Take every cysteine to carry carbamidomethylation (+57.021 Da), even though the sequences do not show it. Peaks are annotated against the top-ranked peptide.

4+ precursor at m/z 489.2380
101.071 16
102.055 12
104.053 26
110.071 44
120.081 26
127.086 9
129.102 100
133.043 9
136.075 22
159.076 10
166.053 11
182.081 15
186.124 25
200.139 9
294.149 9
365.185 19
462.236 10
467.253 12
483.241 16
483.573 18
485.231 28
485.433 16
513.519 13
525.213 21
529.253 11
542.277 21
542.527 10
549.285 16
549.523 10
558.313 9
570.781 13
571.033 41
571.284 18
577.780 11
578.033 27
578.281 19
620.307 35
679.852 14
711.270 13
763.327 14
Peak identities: 101.071 [immonium Q], 102.055 [immonium E], 104.053 [immonium M], 133.043 [immonium C(cam)], 166.053 [y1], 294.149 [y2], 365.185 [y3], 525.213 [y4], 558.313 [b10 2+], 679.852 [b12 2+], 711.270 [y6]
Peptide call: IKELRGTESTQDACAKM[Oxidation]
Confidence in the match: very likely
Chemical formula: C78H136N24O30S2; Matched intensity: 20%; Precursor neutral mass: 1952.923 Da; Cleavage: one end was not made by the enzyme

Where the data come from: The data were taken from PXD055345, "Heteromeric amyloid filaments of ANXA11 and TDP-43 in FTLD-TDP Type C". Sample source (organism): Homo sapiens. Sample details: material: prefrontal cortex, sarkosyl-insoluble filament extract; clinical group: FTLD-TDP type C; extract: sarkosyl-insoluble, chymotrypsin digest; fraction: 1. The enzyme used for digestion was chymotrypsin. These are HCD spectra acquired on Q Exactive Plus.